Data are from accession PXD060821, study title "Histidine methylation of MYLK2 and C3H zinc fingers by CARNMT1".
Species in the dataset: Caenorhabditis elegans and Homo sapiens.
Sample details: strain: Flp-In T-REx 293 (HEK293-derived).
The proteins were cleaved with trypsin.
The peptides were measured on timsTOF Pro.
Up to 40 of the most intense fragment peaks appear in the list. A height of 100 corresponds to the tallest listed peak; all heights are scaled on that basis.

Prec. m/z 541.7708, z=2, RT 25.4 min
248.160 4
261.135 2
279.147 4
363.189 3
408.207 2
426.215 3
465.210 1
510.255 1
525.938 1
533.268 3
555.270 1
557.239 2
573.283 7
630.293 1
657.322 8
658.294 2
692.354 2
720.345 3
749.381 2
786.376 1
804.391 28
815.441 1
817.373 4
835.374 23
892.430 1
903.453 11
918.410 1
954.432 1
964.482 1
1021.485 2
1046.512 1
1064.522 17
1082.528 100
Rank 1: (ac)-HVFFFDTK
ID confidence: 85%
Modified residues: acetylation on the N-terminus; Molecular formula: C54H71N11O13; Theoretical neutral mass: 1081.5233 Da; Matched intensity: 85%; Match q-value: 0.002; Taxon: Homo sapiens; Order not fixed by the main ion series: T7-K8
Assignments:
248.160 → y2
363.189 → y3
510.255 → y4
657.322 → y5
804.391 → y6
903.453 → y7
279.147 → b2
426.215 → b3
573.283 → b4
720.345 → b5
835.374 → b6
786.376 → y6-18
261.135 → b2-18
408.207 → b3-18
555.270 → b4-18
817.373 → b6-18
918.410 → b7-18
692.354 → a5
1082.528 → precursor
557.239 → internal FFFD